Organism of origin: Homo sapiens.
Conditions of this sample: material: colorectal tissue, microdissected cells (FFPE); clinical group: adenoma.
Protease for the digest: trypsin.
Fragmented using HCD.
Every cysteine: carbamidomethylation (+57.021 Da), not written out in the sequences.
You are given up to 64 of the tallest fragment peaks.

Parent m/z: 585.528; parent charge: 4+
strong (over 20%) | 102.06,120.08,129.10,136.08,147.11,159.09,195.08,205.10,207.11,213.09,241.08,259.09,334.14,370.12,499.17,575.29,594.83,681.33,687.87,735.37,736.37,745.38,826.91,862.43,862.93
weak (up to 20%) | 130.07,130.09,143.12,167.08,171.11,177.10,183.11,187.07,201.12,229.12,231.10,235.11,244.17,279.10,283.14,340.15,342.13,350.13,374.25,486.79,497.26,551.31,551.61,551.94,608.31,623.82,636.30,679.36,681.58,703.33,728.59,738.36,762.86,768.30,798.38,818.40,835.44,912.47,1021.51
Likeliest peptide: EEEEVAYDWSERNTNIARK
P(correct): 0.99
Molecular formula: C99H151N29O37
Share of listed intensity explained: 70%
Source protein: Dystonin (DST, Q03001)
Species: Homo sapiens
Neutral mass: 2338.083 Da
Order taken from the database: R12-I16, A17-R18
What each peak is:
m/z 102.06: a1+
m/z 129.10: y1-H2O+
m/z 130.09: y1-NH3+
m/z 136.08: imm Y
m/z 143.12: int VA-CO
m/z 147.11: y1+
m/z 159.09: imm W
m/z 171.11: int VA
m/z 201.12: int EV-CO
m/z 207.11: int AY-CO
m/z 229.12: int EV
m/z 231.10: a2+
m/z 235.11: int AY
m/z 241.08: b2-H2O+
m/z 259.09: b2+
m/z 279.10: int YD
m/z 350.13: int AYD
m/z 370.12: b3-H2O+
m/z 374.25: y3+
m/z 486.79: y8++
m/z 497.26: y12+++
m/z 499.17: b4-H2O+
m/z 551.31: y9++
m/z 551.61: y13+++
m/z 551.94: y13+++ 13C
m/z 575.29: y14+++
m/z 594.83: y10++
m/z 608.31: y15+++
m/z 679.36: y11-NH3++
m/z 687.87: y11++
m/z 736.37: y12-H2O++
m/z 745.38: y12++
m/z 818.40: y13-NH3++
m/z 826.91: y13++
m/z 862.43: y14++
m/z 862.93: y14++ 13C